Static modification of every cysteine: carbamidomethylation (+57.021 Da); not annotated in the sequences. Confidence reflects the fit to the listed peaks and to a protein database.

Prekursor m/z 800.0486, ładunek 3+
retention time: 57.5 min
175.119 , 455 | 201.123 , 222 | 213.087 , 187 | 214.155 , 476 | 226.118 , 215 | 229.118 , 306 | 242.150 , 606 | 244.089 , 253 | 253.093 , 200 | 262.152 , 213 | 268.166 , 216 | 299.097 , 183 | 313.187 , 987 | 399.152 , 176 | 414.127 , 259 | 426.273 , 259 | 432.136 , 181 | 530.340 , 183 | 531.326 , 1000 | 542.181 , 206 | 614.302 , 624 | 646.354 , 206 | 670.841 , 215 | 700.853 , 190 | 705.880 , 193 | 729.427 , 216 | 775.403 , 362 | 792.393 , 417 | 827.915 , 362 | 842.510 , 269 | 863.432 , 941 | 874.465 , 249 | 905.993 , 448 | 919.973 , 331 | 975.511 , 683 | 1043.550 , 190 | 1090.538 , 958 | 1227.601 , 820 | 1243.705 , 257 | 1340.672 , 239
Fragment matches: 175.12 (y1+); 201.12 (int. TV); 214.16 (int. QI-CO); 229.12 (int. VE); 242.15 (int. QI); 253.09 (int. HD); 262.15 (y2+); 299.10 (b4-H2O+); 313.19 (int. QIA); 414.13 (b5-H2O+); 432.14 (b5+); 531.33 (y5+); 542.18 (b6-H2O+); 614.30 (y11++); 646.35 (y6+); 670.84 (y12++); 775.40 (y7+); 792.39 (y14++); 827.92 (y15++); 863.43 (y16++); 874.47 (y8+); 919.97 (y17++); 975.51 (y9+); 1090.54 (y10+); 1227.60 (y11+); 1340.67 (y12+)
Match: GGSDDQIAAGWLHDTVEDGVLSR
Match confidence: 99%
Modified residues: none
Elemental formula: C101H156N30O38
Calculated monoisotopic mass: 2397.1197 Da
Precursor mass error: +1.8 ppm
Backbone bonds with an ion: 15 of 22
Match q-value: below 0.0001
Neutral mass: 2397.124 Da
Stretches of unproven order: G1-D5, G10-W11, G19-L21

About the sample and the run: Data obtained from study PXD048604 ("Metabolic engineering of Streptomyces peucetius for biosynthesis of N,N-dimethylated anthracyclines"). Sample: Streptomyces peucetius subsp. caesius. Digestion enzyme: trypsin. For these measurements the instrument was Q Exactive HF and fragmentation was done by HCD.